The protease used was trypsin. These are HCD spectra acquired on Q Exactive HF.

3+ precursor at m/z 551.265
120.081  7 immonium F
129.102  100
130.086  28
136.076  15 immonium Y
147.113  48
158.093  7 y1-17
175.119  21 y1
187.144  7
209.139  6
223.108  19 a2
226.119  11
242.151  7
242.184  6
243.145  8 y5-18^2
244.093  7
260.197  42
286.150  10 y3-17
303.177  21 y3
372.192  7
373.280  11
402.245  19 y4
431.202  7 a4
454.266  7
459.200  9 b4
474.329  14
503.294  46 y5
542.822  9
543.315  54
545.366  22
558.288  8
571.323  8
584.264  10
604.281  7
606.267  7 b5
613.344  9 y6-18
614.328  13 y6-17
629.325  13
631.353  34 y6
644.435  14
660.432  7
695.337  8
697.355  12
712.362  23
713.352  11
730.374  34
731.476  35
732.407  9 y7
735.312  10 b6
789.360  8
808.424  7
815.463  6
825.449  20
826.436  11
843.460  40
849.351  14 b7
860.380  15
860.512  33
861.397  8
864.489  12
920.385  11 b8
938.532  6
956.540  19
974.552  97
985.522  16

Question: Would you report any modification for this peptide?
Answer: No, nothing to report.

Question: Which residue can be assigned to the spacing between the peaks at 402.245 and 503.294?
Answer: The gap is 101.049, which matches threonine (T), residue mass 101.048.

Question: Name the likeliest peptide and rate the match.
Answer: SYAHFENATQTVGAR
Posterior probability: 99%
Looks chimeric with: KNESVATILK/2 at m/z 551.83, with 147.113 y1, 260.197 y2, 373.280 y3, 474.329 y4, 545.366 y5, 558.288 b5, 629.325 b6, 644.435 y6, 730.374 b7, 843.460 b8, 860.512 y8, 956.540 b9, 974.552 y9